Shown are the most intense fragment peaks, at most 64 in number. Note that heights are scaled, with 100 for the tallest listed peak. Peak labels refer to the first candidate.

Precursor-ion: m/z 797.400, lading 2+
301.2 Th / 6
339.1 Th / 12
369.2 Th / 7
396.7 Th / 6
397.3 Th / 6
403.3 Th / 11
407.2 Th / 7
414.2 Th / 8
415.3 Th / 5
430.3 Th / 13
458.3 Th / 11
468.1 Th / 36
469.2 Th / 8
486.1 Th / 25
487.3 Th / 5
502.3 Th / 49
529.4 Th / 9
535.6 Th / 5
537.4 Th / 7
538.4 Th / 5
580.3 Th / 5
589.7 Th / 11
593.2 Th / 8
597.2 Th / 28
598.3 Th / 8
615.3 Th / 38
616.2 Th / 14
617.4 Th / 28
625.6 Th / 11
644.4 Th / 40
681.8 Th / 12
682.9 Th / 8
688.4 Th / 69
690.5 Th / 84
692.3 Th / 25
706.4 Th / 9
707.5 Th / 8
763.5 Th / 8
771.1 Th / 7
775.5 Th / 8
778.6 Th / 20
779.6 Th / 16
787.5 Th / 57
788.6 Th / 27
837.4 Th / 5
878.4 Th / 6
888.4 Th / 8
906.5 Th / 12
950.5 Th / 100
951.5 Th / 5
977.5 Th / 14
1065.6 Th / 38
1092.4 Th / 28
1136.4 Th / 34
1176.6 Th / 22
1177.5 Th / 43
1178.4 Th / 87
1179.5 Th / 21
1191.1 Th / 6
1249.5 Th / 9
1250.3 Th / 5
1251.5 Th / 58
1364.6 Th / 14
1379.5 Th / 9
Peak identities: 950.5 (y8); 690.5 (y12^2); 688.4 (y6); 1251.5 (y11); 787.5 (y7); 502.3 (y4); 644.4 (b6); 1065.6 (y9); 1136.4 (y10); 1092.4 (b10); 617.4 (y5); 977.5 (b9); 430.3 (a4); 906.5 (b8); 458.3 (b4); 403.3 (y3); 529.4 (b5); 888.4 (b8-18); 878.4 (a8); 951.5 (y8 isotope)
Possible identities:
  TIKDADYVADVNNR	99%
Elemental formula: C67H108N20O25; Backbone bonds with an ion: 10 of 13; Organism: Acetobacterium wieringae; Precursor neutral mass: 1592.785 Da; Stretches of unproven order: T1-I2, N12-R14

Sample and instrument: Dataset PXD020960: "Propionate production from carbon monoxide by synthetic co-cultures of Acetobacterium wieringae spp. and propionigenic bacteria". Species listed for the study: Acetobacterium wieringae and Anaerotignum neopropionicum DSM 3847. Experimental condition: strain: Acetobacterium wieringae strain JM + Anaerotignum neopropionicum DSM 3847; material: cell pellet; treatment: carbon monoxide with 20 mM acetate; medium: basal medium with 1 mM formate, 0.1 g/L yeast extract, 20 mM acetate, CO/N2/CO2 (50:30:20) headspace; time: day 15; extract: SDS lysate, in-gel trypsin digest; fraction: gel slice 3. The enzyme used for digestion was trypsin. The fragmentation method was CID, and the measurements were made on LTQ Orbitrap. MS2 resolution: low (0.5 m/z tolerance).